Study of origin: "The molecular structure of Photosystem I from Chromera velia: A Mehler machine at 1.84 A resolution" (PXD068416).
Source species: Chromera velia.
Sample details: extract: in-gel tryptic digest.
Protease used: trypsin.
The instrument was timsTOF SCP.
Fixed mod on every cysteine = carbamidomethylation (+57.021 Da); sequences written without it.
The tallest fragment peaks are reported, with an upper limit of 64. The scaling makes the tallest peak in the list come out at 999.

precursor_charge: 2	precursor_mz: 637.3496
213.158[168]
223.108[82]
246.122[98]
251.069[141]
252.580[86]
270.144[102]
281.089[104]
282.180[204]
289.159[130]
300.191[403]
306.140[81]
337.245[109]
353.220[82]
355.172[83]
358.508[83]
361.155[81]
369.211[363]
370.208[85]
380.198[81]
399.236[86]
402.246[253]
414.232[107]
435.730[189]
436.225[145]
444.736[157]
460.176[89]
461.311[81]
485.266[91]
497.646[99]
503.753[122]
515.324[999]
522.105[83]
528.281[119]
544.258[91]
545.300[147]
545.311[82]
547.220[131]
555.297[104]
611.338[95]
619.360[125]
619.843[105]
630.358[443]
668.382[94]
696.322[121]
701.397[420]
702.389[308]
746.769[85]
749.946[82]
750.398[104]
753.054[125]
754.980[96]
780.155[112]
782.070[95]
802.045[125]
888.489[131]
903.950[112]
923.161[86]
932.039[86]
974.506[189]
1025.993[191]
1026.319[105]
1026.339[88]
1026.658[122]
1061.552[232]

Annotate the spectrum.
289.159	y2+
402.246	y3+
515.324	y4+
630.358	y5+
701.397	y6+
974.506	y8+
1061.552	y9+
213.158	b2+
300.191	b3+
435.730	y7-NH3++
282.180	b3-H2O+
369.211	b4-H2O+
555.297	b5-H2O+

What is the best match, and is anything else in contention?
VISSWADILNR
Confidence: very high

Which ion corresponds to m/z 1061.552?
m/z 1061.552: y9+, the last 9 residues (SSWADILNR), charge 1+.

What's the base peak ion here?
Ion y4+ is the peak at m/z 515.324: the last 4 residues (ILNR), charge 1+.

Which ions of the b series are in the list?
b2 and b3.

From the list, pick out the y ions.
y2, y3, y4, y5, y6, y8 and y9.